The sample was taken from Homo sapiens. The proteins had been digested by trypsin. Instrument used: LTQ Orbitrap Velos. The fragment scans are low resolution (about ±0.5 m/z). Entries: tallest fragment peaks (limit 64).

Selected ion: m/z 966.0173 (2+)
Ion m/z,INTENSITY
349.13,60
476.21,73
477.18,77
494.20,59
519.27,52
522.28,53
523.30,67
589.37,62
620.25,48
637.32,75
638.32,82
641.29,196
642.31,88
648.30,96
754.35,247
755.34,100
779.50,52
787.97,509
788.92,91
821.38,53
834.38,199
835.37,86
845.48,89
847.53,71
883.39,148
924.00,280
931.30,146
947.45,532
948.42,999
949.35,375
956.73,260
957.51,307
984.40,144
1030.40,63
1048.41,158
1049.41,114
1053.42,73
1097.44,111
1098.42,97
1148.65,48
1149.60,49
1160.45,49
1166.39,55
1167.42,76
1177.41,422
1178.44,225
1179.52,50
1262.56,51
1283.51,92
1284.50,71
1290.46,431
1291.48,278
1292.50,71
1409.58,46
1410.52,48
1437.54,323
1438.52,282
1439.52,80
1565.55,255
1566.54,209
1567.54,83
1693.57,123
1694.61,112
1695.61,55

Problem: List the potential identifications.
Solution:
* LQDR(+6)EWLTELFQQSK(+4)	0.99

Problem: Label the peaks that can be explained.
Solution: 349.13 (y3-NH3); 476.21 (y4-H2O); 477.18 (y4-NH3); 494.20 (y4); 519.27 (b4); 589.37 (b9²⁺); 620.25 (a5); 641.29 (y5); 642.31 (y5 isotope); 648.30 (b5); 754.35 (y6); 755.34 (y6 isotope); 787.97 (y12²⁺); 834.38 (b6); 835.37 (b6 isotope); 845.48 (y13²⁺); 847.53 (b13²⁺); 883.39 (y7); 947.45 (b7); 956.73 (precursor-H2O²⁺); 984.40 (y8); 1030.40 (b8-H2O); 1048.41 (b8); 1049.41 (b8 isotope); 1097.44 (y9); 1098.42 (y9 isotope); 1149.60 (a9); 1160.45 (b9-NH3); 1177.41 (b9); 1178.44 (b9 isotope); 1262.56 (a10); 1283.51 (y10); 1284.50 (y10 isotope); 1290.46 (b10); 1291.48 (b10 isotope); 1409.58 (a11); 1437.54 (b11); 1438.52 (b11 isotope); 1565.55 (b12); 1566.54 (b12 isotope); 1693.57 (b13); 1694.61 (b13 isotope)

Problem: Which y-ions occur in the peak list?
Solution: y4, y5, y6, y7, y8, y9, y10, y12 and y13.